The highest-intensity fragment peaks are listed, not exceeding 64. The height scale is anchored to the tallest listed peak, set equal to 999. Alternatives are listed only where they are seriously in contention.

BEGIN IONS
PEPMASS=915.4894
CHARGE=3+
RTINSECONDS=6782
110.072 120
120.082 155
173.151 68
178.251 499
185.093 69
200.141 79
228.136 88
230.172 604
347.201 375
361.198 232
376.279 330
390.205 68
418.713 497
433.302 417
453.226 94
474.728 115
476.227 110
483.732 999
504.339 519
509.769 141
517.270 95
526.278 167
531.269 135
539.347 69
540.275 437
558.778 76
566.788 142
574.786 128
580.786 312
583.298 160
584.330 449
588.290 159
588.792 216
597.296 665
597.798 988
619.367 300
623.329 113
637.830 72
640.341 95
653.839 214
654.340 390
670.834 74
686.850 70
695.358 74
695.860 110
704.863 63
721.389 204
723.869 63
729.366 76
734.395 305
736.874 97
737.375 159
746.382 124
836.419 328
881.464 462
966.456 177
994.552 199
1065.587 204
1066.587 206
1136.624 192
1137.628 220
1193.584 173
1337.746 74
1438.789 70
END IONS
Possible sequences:
1) QK[+229.1629]DHDNLNITTVAALFDDAGK[+229.1629] [90%]
Theoretical neutral mass: 2743.4547 Da
Share of listed intensity explained: 42%
Bond coverage: 9 of 20
Taxon: Desulfitobacterium hafniense
Measured neutral mass: 2743.446 Da
Order taken from the database: Q1-V12
Ions assigned:
110.072,immonium H
120.082,immonium F
200.141,NL-CO internal
228.136,NL internal
230.172,cleaved tag
361.198,b4-NH3++
376.279,y1+
418.713,b5-NH3++
433.302,y2+
504.339,y3+
584.330,b3-NH3+
619.367,y4+
721.389,b4-NH3+
734.395,y5+
836.419,b5-NH3+
881.464,y6+
994.552,y7+
1065.587,y8+
1066.587,y8+ iso1
1136.624,y9+
1137.628,y9+ iso1

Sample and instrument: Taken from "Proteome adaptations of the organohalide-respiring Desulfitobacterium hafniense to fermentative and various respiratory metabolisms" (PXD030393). The sample originates from Desulfitobacterium hafniense DCB-2. Recorded for this sample: strain: DCB-2; material: cells; extract: OFF-Gel peptide fraction; fraction: 01. Digested with trypsin. Fragmentation was carried out by HCD, with Orbitrap Fusion Lumos as the instrument.